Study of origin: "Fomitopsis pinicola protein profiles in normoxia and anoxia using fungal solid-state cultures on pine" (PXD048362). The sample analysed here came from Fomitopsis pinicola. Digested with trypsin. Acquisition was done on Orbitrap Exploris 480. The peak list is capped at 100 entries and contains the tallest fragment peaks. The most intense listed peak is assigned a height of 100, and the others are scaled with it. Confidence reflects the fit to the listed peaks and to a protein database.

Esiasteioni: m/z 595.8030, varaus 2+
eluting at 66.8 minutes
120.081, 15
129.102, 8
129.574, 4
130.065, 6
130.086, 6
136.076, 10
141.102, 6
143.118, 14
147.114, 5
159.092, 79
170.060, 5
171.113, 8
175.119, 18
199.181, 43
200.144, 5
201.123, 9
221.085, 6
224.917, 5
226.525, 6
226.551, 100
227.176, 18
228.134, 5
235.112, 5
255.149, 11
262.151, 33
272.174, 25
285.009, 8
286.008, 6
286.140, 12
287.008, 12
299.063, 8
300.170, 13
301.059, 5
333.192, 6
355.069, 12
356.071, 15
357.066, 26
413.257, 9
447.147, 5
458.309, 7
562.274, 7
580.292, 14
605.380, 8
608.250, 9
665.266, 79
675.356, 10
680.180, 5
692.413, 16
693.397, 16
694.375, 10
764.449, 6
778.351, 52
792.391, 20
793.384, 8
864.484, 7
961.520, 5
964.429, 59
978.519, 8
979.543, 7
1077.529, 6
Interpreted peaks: 175.12 y1, 262.15 y2, 608.25 y5, 665.27 y6, 778.35 y7, 964.43 y8, 1077.53 y9, 227.18 b2, 413.26 b3, 199.18 a2, 143.12 int(IG-CO), 171.11 int(IG), 272.17 int(LW-CO), 300.17 int(LW), 159.09 imm. W
Candidate: ILWIGC[Carbamidomethyl]ADSR (99%)
Calculated monoisotopic mass: 1189.5914 Da | Error: +0.1 ppm | Backbone bonds with an ion: 7 of 9 | Protein match: carbonic anhydrase (FOMPIDRAFT_1061009, S8E1C4) | Location: 181-190 | Peptide ends: one end was not made by the enzyme | Residues the ladder does not order: C6-D8